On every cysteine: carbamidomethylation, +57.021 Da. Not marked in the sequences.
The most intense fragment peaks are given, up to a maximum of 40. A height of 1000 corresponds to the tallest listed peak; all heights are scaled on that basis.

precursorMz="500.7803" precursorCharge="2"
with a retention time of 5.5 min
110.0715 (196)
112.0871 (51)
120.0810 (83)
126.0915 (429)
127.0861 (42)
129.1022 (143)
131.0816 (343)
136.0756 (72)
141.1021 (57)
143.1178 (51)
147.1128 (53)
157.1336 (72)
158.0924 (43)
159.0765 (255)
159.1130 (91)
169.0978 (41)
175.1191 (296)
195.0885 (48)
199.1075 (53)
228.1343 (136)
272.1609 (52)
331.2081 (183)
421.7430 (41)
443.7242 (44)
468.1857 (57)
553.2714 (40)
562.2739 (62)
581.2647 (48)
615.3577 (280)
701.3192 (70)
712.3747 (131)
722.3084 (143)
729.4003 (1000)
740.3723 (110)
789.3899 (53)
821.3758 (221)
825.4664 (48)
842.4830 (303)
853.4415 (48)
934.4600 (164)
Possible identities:
* SAINNK[Acetyl]GVR [99%]
Modified residues: acetylation on K6
Cleavages seen: 5 of 8
Protein match: Acetyltransferase (SCO3006, Q9KYX5)
Species: Streptomyces coelicolor
Measured neutral mass: 999.546 Da
Assignments:
175.1191 y1
331.2081 y3
615.3577 y5
729.4003 y6
842.4830 y7
421.7430 y7^2+
159.0765 b2
272.1609 b3
158.0924 y1-NH3
712.3747 y6-NH3
131.0816 a2
228.1343 int(IN)
112.0871 immonium R-NH3
126.0915 immonium K(ac)-NH3
143.1178 immonium K(ac)

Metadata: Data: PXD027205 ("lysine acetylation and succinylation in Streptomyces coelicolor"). organism=Streptomyces coelicolor. Digestion of the proteins employed trypsin. Acquisition details: instrument Q Exactive HF-X, fragmentation HCD.